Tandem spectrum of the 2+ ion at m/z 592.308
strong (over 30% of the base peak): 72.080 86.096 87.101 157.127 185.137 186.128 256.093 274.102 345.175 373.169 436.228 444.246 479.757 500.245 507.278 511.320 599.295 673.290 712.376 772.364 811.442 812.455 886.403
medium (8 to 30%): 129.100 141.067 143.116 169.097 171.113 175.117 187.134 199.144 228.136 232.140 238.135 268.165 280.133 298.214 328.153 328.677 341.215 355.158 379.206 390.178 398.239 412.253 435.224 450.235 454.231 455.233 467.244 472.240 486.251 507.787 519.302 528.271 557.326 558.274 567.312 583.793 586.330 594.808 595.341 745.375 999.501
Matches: {"GTDVVLYGFGR": "confident, 99%"}
Molecular formula: C54H82N14O16 | Matched intensity: 46% | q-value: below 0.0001 | Protein match: Glyceraldehyde-3-phosphate dehydrogenase (gapB, Q88KZ0) | Residues: 136-146
Peak labels:
* 72.080 = immonium V
* 86.096 = immonium L/I
* 141.067 = b2-H2O+
* 175.117 = y1+
* 199.144 = int. VV
* 232.140 = y2+
* 256.093 = b3-H2O+
* 274.102 = b3+
* 345.175 = a4+
* 355.158 = b4-H2O+
* 373.169 = b4+
* 379.206 = y3+
* 436.228 = y4+
* 444.246 = a5+
* 454.231 = b5-H2O+
* 472.240 = b5+
* 567.312 = b6-H2O+
* 583.793 = p-NH3++
* 599.295 = y5+
* 712.376 = y6+
* 811.442 = y7+

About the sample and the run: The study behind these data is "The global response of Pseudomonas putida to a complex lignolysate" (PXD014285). Derived from Pseudomonas putida KT2440. Pseudomonas putida KT2440 was grown on a lignin-derived liquor from sorghum biomass (BCD liquor) and on a model aromatic compound to compare global protein responses. Proteomics of cell pellets was compared across culture conditions and growth times. Conditions of this sample: strain: KT2440; material: cell pellet; time: 10 hours. Protease: trypsin. What were the spectra measured on? 6550 iFunnel Q-TOF LC/MS.